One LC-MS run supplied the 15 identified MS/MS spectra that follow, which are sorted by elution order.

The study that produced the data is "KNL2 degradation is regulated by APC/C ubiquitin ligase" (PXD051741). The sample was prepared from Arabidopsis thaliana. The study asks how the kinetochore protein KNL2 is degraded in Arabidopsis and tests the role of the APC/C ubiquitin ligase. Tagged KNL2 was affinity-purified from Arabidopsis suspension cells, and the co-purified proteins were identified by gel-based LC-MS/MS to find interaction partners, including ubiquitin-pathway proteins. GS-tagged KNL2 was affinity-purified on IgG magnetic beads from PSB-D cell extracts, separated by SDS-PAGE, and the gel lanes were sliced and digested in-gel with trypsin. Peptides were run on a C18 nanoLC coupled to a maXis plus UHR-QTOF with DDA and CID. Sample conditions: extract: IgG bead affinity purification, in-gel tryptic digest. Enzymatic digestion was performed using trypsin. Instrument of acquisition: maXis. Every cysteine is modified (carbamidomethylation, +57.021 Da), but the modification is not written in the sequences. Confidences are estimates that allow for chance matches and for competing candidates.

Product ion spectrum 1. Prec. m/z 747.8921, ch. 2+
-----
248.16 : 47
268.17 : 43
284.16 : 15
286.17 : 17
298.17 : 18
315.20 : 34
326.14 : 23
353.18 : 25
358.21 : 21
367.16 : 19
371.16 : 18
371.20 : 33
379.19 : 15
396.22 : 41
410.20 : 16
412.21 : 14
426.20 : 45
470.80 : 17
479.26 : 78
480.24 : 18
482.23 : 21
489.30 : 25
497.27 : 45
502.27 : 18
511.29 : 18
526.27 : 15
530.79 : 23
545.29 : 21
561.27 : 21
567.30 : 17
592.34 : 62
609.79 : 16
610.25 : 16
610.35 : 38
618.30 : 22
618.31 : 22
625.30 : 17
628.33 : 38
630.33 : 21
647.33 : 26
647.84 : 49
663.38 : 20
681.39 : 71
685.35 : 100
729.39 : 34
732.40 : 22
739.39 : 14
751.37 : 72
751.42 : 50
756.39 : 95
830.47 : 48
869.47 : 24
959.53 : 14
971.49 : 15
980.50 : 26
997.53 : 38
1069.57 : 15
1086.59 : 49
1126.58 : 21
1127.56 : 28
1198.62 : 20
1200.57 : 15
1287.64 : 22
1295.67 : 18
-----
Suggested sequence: SLPAEQLAGPSEPAK (secure)
Peak annotations: 298.17 = b3+; 315.20 = y3+; 426.20 = int PAEQ; 480.24 = b5-H2O+; 628.33 = y6+; 647.84 = y13++; 685.35 = y7+; 739.39 = b7+; 756.39 = y8+; 869.47 = y9+; 980.50 = y10-NH3+; 997.53 = y10+; 1126.58 = y11+

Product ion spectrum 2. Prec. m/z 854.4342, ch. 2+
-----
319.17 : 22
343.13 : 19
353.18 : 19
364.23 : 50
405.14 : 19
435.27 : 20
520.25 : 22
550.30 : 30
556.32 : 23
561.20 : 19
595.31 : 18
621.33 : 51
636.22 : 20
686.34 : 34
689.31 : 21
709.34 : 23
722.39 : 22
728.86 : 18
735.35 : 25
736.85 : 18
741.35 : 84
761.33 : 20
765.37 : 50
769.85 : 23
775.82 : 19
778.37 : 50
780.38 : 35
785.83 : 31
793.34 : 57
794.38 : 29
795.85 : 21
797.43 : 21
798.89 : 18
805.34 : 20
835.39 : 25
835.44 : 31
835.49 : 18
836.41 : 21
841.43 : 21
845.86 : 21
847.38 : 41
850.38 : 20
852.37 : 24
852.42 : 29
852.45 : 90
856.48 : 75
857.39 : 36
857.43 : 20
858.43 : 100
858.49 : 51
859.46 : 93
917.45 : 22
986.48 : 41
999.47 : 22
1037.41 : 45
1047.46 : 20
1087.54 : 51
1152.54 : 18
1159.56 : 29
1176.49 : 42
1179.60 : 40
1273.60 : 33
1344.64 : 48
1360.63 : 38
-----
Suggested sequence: ILHADATLDSDGNPIR (probable)
Peak annotations: 364.23 = b3+; 435.27 = b4+; 550.30 = b5+; 556.32 = y5+; 621.33 = b6+; 722.39 = b7+; 741.35 = y14++; 986.48 = y9+; 1087.54 = y10+; 1152.54 = b11+; 1273.60 = y12+; 1344.64 = y13+

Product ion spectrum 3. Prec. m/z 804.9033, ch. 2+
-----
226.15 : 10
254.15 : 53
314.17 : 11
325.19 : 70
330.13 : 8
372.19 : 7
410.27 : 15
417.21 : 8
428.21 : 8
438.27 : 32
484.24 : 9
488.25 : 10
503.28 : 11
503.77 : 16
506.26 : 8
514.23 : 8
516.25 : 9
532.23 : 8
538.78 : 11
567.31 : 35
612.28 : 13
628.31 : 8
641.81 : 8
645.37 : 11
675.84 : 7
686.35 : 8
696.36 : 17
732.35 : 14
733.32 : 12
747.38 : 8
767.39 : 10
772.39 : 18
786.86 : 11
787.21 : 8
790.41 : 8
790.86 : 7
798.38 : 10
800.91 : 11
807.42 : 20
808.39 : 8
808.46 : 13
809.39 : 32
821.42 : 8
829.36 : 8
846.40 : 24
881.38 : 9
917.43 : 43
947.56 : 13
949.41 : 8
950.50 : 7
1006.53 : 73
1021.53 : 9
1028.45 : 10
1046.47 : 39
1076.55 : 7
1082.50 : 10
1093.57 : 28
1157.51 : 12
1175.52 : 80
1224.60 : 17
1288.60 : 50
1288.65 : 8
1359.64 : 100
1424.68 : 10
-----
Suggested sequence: ALAEMSPYTTAQVAR (probable)
Peak annotations: 488.25 = a5+; 503.77 = y9++; 516.25 = b5+; 645.37 = y6+; 1006.53 = y9+; 1093.57 = y10+; 1224.60 = y11+; 1424.68 = y13+

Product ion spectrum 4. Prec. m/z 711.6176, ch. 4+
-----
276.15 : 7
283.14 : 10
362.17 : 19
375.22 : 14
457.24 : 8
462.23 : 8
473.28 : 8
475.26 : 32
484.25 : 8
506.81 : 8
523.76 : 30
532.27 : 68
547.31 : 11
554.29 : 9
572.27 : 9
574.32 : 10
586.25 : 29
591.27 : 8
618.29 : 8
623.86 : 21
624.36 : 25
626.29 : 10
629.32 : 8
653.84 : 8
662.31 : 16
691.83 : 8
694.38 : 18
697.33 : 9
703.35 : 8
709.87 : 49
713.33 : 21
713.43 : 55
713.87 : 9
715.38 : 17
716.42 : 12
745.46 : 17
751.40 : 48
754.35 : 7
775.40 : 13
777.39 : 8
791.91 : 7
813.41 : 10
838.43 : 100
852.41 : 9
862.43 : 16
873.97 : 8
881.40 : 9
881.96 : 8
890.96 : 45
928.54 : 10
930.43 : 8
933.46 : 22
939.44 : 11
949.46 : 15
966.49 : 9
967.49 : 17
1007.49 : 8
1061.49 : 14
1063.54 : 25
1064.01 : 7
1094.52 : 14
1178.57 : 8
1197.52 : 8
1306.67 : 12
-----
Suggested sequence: TPYLVLSGHVKPGQTSDPQSGFATVEK (probable)
Peak annotations: 276.15 = y2+; 283.14 = int PGQ; 362.17 = b3+; 375.22 = y3+; 473.28 = int PYLV; 523.76 = y10-NH3++; 532.27 = y10++; 547.31 = y5+; 574.32 = b5+; 586.25 = int PGQTSD; 694.38 = y6+; 751.40 = y7+; 838.43 = y8+; 881.96 = b17-H2O++; 890.96 = b17++; 949.46 = y9-NH3+; 966.49 = y9+; 1063.54 = y10+; 1178.57 = y11+

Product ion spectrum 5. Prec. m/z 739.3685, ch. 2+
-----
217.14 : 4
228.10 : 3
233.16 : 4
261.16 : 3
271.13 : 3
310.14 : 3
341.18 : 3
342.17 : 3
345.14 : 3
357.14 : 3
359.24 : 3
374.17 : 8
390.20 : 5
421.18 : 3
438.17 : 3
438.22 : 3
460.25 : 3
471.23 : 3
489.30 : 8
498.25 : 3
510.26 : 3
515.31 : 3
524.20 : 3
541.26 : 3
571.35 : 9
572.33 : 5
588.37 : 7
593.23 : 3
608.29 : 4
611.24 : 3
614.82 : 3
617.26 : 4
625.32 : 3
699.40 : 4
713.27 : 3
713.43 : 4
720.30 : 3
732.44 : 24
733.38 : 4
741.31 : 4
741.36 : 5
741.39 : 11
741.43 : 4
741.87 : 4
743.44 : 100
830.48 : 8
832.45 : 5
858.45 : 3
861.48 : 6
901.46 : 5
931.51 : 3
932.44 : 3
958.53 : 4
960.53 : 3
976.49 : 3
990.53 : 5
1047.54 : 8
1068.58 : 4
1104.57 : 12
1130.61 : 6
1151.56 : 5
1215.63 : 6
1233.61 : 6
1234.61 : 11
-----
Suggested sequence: MLEGGEEPLYIAR (secure)
Peak annotations: 217.14 = a2+; 359.24 = y3+; 374.17 = b3+; 608.29 = y11-H2O++; 617.26 = b6+; 732.44 = y6+; 861.48 = y7+; 990.53 = y8+; 1047.54 = y9+; 1104.57 = y10+; 1233.61 = y11+
Further peaks fit a co-eluting peptide: ASSVAQVVTSLQER/2 at m/z 737.90, with 733.38 = y6+; 832.45 = y7+; 931.51 = y8+; 1130.61 = y10+

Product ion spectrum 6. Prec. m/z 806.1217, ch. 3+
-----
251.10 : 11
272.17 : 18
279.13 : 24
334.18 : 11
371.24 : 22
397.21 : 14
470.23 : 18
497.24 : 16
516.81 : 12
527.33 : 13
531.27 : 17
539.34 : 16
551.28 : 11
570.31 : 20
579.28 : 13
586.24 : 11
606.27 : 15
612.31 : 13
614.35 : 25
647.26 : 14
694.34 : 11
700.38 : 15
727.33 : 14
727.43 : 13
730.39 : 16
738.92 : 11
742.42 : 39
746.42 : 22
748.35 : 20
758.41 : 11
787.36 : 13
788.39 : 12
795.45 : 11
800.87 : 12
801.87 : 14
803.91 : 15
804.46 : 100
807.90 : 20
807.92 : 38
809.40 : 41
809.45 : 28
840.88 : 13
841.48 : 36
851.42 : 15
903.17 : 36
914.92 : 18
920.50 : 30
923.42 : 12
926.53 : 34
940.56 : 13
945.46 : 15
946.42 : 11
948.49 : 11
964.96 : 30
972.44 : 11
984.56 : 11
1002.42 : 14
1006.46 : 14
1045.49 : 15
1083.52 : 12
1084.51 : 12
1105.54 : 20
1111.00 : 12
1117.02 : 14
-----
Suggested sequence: KLLSIEQNPPINEVVQSGVVPR (probable)
Peak annotations: 272.17 = y2+; 371.24 = y3+; 527.33 = y5+; 614.35 = y6+; 730.39 = b13-NH3++; 742.42 = y7+; 795.45 = b7-NH3+; 841.48 = y8+; 926.53 = b8+; 940.56 = y9+

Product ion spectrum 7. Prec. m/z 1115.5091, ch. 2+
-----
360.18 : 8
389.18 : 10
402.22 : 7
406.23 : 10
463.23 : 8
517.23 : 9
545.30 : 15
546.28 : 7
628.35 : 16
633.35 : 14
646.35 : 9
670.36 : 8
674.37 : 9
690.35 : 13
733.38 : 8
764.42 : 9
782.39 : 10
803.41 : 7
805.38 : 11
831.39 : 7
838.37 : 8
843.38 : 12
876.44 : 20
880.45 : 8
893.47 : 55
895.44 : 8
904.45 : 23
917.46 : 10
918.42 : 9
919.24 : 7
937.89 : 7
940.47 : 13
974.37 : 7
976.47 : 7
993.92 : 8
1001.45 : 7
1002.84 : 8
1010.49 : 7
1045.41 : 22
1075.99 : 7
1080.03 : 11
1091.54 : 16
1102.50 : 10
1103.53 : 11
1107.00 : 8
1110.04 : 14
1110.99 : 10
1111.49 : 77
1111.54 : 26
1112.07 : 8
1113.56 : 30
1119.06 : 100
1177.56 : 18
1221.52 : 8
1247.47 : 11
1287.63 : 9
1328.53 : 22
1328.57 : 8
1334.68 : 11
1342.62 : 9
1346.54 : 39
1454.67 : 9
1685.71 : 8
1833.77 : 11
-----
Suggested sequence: LDSSEEIDNFAEFSTPSSVR (probable)
Peak annotations: 545.30 = y5+; 628.35 = y6-H2O+; 646.35 = y6+; 733.38 = y7+; 880.45 = y8+; 1001.45 = y18++; 1107.00 = p-NH3++; 1221.52 = b11+; 1685.71 = b15+

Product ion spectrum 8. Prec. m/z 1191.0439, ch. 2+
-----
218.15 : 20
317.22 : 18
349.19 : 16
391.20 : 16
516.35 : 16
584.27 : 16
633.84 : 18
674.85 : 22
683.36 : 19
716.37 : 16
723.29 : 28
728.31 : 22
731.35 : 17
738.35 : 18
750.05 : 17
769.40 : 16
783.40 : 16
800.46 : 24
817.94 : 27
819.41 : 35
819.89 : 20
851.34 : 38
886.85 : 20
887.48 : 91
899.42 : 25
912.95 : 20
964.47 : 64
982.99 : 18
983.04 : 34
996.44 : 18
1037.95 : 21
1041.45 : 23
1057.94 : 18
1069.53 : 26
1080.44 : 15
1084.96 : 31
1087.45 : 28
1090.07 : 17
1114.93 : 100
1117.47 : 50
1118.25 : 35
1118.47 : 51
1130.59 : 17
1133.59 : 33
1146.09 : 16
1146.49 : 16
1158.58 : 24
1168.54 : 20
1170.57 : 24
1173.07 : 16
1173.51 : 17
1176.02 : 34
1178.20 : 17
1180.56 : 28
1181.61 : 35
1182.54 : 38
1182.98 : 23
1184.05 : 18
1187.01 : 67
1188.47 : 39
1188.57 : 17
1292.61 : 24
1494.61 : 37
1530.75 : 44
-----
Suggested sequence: YDDLSEQSFYM[Oxidation]VGGIDEVVAK (probable)
Peak annotations: 218.15 = y2+; 317.22 = y3+; 723.29 = b6+; 851.34 = b7+; 887.48 = y9+; 1133.59 = y11+; 1182.54 = p-NH3++; 1494.61 = b12+; 1530.75 = y14+

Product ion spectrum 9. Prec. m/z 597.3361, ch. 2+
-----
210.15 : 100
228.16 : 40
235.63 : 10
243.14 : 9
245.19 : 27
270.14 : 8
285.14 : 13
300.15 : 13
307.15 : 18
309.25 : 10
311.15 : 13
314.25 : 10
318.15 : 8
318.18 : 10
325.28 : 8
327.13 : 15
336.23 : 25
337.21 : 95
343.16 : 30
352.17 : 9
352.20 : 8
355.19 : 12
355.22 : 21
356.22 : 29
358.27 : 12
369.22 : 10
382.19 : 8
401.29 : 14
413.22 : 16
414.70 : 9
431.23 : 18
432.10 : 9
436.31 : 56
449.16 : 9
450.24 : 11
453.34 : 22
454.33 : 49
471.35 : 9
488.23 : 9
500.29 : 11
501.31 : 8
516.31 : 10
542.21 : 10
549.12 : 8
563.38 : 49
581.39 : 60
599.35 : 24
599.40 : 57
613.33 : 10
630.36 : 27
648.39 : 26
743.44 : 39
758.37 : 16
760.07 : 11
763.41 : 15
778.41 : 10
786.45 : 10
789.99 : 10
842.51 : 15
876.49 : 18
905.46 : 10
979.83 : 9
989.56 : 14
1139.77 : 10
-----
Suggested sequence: GFFVLNDILR (probable)
Peak annotations: 352.17 = b3+; 401.29 = y3+; 516.31 = y4+; 613.33 = y5-NH3+; 630.36 = y5+; 743.44 = y6+; 842.51 = y7+; 989.56 = y8+

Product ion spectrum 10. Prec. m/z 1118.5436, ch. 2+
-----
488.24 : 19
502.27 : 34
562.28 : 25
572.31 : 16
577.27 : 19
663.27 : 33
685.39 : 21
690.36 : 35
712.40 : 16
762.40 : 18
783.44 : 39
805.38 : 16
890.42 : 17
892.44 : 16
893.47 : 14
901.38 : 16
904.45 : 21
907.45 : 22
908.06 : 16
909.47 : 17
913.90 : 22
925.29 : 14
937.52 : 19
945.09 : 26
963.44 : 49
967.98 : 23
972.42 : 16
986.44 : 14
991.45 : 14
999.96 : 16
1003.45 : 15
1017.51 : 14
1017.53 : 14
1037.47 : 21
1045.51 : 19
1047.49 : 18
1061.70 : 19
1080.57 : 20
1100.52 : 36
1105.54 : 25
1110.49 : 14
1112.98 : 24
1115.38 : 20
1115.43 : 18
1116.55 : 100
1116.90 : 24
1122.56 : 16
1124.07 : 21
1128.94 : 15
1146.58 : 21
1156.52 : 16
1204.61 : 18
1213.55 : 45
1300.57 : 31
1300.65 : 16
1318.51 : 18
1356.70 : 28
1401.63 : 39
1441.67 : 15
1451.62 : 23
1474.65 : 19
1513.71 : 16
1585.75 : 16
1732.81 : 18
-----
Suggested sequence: YNLLFALTSGGPYNYEGTQK (probable)
Peak annotations: 562.28 = y5+; 1080.57 = b10+; 1156.52 = y10+; 1213.55 = y11+; 1300.57 = y12+; 1401.63 = y13+; 1585.75 = y15+; 1732.81 = y16+

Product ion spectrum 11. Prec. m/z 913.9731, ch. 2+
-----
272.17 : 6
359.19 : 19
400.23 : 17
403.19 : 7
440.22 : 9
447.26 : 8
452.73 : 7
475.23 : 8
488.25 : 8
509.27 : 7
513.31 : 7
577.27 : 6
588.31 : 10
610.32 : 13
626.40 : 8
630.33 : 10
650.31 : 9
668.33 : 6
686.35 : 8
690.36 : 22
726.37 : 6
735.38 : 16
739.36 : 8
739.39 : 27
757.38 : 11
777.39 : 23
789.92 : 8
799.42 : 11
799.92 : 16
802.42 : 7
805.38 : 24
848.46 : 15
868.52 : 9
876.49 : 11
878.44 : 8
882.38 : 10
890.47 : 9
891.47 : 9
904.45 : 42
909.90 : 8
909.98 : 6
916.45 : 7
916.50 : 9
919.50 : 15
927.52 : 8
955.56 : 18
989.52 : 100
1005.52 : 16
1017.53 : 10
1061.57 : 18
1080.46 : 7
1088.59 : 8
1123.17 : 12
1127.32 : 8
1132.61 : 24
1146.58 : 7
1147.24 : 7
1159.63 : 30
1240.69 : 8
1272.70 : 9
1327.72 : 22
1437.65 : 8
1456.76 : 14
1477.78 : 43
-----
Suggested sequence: EVPDNIAVPAFWEAIR (probable)
Peak annotations: 440.22 = int PDNI; 610.32 = int PDNIAV; 650.31 = b6-H2O+; 668.33 = b6+; 739.36 = b7+; 799.92 = y14++; 989.52 = y8+; 1088.59 = y9+; 1159.63 = y10+; 1272.70 = y11+

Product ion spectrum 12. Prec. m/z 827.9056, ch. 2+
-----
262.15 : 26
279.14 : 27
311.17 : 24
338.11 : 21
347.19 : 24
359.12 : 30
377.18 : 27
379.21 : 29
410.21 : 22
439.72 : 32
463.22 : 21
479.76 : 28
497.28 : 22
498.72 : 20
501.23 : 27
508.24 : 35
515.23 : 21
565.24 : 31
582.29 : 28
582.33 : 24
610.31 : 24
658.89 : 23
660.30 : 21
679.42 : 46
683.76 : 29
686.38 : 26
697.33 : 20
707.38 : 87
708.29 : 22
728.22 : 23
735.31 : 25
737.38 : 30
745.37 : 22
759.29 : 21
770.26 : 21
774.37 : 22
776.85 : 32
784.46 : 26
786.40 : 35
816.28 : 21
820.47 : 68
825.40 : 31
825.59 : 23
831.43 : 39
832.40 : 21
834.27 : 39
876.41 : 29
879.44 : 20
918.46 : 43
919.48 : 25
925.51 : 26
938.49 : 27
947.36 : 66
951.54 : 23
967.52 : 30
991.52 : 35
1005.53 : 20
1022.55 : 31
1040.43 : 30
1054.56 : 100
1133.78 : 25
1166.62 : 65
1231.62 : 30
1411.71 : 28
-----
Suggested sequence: DGADEISFLNITGFR (secure)
Peak annotations: 359.12 = b4+; 379.21 = y3+; 707.38 = y6+; 820.47 = y7+; 967.52 = y8+; 1054.56 = y9+; 1411.71 = y12+

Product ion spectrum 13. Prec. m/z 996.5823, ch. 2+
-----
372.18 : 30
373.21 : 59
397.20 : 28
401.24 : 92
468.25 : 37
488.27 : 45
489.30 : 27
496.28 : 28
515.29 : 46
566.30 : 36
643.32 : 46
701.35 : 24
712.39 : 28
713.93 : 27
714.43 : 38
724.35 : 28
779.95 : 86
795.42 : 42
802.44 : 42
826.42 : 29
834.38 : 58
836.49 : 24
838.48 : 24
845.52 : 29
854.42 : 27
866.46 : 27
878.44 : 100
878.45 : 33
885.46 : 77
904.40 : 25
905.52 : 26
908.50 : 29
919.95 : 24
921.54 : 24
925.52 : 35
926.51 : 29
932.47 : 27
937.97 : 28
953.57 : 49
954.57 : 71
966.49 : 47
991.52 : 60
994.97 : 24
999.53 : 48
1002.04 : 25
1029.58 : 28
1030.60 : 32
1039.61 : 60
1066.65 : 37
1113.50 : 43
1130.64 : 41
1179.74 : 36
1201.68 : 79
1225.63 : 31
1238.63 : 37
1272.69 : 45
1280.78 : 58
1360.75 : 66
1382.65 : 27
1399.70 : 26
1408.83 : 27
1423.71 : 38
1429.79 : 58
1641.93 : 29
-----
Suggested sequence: VLEELQTLLPASVIIPEK (probable)
Peak annotations: 373.21 = y3+; 712.39 = b6+; 795.42 = b7-H2O+; 908.50 = b8-H2O+; 926.51 = b8+; 953.57 = y9+; 1039.61 = b9+; 1066.65 = y10+; 1179.74 = y11+; 1280.78 = y12+; 1408.83 = y13+

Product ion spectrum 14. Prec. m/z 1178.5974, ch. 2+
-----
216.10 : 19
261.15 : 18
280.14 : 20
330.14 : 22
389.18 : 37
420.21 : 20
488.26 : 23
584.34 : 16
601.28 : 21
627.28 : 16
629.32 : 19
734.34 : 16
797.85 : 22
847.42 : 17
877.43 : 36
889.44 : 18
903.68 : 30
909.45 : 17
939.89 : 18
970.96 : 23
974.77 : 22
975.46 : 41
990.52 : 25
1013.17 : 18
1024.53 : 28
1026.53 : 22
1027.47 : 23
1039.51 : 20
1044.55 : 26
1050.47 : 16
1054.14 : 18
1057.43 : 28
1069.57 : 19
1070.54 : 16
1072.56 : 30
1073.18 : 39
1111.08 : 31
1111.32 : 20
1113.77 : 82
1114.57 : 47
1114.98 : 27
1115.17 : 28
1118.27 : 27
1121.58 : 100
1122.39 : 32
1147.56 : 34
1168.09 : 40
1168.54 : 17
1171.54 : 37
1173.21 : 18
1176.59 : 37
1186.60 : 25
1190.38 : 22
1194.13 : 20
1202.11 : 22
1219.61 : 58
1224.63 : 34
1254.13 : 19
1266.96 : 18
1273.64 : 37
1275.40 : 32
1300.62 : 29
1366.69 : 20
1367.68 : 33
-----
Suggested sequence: IQTEELYLFSSSDLQDILNK (probable)
Peak annotations: 261.15 = y2+; 584.34 = y5-H2O+; 601.28 = b5+; 877.43 = b7+; 990.52 = b8+; 1114.57 = y10-H2O+; 1219.61 = y11+; 1224.63 = b10+; 1366.69 = y12+

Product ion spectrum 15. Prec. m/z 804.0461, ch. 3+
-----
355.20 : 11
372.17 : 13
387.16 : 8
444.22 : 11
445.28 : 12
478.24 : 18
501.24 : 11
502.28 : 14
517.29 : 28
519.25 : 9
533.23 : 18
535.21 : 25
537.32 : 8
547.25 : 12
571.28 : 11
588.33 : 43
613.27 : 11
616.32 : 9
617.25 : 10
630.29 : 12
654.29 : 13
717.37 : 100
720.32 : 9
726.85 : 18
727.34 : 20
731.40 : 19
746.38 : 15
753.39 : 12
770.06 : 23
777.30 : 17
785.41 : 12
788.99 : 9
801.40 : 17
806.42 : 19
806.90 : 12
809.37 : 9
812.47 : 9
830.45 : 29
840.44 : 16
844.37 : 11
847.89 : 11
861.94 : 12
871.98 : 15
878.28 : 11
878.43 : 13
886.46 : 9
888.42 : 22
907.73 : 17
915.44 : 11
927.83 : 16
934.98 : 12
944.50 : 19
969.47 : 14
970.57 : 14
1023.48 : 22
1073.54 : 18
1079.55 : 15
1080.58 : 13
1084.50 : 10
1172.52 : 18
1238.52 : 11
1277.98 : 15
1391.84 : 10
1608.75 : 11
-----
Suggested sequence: GGGDFIDDGLVGSFENIEAGWVR (probable)
Peak annotations: 517.29 = y4+; 519.25 = a6+; 547.25 = b6+; 588.33 = y5+; 717.37 = y6+; 777.30 = b8+; 830.45 = y7+; 944.50 = y8+; 1073.54 = y9+; 1172.52 = b13-H2O+